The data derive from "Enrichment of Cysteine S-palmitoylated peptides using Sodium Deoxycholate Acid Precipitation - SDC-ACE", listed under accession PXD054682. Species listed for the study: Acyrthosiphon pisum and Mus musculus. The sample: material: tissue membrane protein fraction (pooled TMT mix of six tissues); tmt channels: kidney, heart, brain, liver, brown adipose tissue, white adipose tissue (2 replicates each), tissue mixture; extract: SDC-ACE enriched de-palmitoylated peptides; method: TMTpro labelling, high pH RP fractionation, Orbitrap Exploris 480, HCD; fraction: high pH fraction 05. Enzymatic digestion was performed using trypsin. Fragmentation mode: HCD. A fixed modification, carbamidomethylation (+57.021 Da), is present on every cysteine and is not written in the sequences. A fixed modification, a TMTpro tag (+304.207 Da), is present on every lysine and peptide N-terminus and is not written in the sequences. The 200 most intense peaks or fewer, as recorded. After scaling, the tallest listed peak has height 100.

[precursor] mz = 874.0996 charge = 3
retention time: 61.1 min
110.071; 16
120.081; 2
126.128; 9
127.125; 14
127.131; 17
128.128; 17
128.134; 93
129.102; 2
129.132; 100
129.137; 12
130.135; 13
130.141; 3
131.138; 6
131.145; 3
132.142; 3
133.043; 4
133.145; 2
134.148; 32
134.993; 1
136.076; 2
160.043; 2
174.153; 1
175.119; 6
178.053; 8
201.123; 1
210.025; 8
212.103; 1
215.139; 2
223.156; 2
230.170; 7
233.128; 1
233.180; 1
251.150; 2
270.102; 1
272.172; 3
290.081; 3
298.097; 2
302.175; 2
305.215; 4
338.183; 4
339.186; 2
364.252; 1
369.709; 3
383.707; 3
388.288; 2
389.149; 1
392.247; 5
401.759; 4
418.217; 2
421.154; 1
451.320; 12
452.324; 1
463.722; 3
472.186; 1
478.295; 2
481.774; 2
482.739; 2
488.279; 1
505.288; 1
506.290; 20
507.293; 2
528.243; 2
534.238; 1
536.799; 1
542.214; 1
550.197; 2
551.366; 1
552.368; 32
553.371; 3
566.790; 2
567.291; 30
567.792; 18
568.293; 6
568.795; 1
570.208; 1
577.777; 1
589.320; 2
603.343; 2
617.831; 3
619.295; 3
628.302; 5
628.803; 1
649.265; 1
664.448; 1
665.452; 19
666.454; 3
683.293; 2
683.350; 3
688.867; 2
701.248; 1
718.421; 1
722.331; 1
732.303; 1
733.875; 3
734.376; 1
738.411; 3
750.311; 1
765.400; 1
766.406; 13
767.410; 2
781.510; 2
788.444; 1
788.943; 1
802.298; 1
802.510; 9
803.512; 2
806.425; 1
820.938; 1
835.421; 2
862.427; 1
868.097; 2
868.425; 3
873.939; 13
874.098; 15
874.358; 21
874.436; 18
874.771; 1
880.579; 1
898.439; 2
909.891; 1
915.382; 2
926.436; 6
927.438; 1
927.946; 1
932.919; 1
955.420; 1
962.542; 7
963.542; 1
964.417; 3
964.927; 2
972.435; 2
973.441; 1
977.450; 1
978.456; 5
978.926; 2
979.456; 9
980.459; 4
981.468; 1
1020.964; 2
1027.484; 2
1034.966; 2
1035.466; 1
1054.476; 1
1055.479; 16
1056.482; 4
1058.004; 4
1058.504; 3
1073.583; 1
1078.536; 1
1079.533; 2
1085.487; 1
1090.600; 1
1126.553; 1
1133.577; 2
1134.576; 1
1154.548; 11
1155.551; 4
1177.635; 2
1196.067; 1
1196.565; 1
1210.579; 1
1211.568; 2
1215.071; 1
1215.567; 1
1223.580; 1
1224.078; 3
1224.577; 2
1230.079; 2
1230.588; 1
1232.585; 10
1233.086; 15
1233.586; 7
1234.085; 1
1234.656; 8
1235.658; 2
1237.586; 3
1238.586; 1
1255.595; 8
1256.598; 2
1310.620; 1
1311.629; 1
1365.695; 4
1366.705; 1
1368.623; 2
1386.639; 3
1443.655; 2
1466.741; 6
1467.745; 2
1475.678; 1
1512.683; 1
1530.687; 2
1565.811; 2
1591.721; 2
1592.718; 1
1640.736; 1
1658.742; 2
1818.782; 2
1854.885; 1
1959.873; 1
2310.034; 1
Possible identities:
1. SNPYCEVTMGSQCHITK (firm, 99%)
PTMs: only the fixed ones
Chemical formula: C98[13C]14H180N26[15N]4O35S3
Monoisotopic mass: 2619.2741 Da
Precursor mass error: +1.1 ppm
Protein match: Intersectin-1 (Itsn1, Q9Z0R4)
Protein positions: 1610-1626
Protein's organism: Mus musculus
Precursor neutral mass: 2619.277 Da
Fragment assignments:
451.320,y1
552.368,y2
665.452,y3
802.510,y4
401.759,y4^2
962.542,y5
481.774,y5^2
1090.600,y6
1177.635,y7
589.320,y7^2
1234.656,y8
617.831,y8^2
1365.695,y9
683.350,y9^2
1466.741,y10
733.875,y10^2
1565.811,y11
1854.885,y13
1058.004,y15^2
392.247,b1
506.290,b2
603.343,b3
766.406,b4
926.436,b5
1055.479,b6
1154.548,b7
1255.595,b8
1386.639,b9
1443.655,b10
1530.687,b11
1658.742,b12
1818.782,b13
1034.966,b15^2
1085.487,b16^2
1073.583,y6-NH3
536.799,y6-H2O^2
488.279,b2-H2O
1237.586,b8-H2O
1368.623,b9-H2O
1512.683,b11-H2O
1640.736,b12-H2O
364.252,a1
478.295,a2
738.411,a4
898.439,a5
1027.484,a6
1126.553,a7
868.097,precursor-H2O^3
874.098,precursor^3
201.123,int(VT)
212.103,int(NP)
215.139,int(IT)
223.156,int(HI-CO)
251.150,int(HI)
270.102,int(CH-CO)
290.081,int(CE)
298.097,int(CH)
389.149,int(CEV)
421.154,int(PYC)
550.197,int(PYCE)
649.265,int(PYCEV)
750.311,int(PYCEVT)
110.071,Imm-H
133.043,Imm-C(cam)
136.076,Imm-Y
305.215,tag ion
126.128,tag reporter
127.125,tag reporter
127.131,tag reporter
128.128,tag reporter
128.134,tag reporter
129.132,tag reporter
129.137,tag reporter
130.135,tag reporter
130.141,tag reporter
131.138,tag reporter
131.145,tag reporter
132.142,tag reporter
133.145,tag reporter
134.148,tag reporter
452.324,y1+i
507.293,b2+i
553.371,y2+i
666.454,y3+i
734.376,y10^2+i
767.410,b4+i
803.512,y4+i
868.425,precursor-H2O^3+i
874.436,precursor^3+i
874.771,precursor^3+2i
927.438,b5+i
963.542,y5+i
1035.466,b15^2+i
1056.482,b6+i
1058.504,y15^2+i
1155.551,b7+i
1235.658,y8+i
1238.586,b8-H2O+i
1256.598,b8+i
1366.705,y9+i
1467.745,y10+i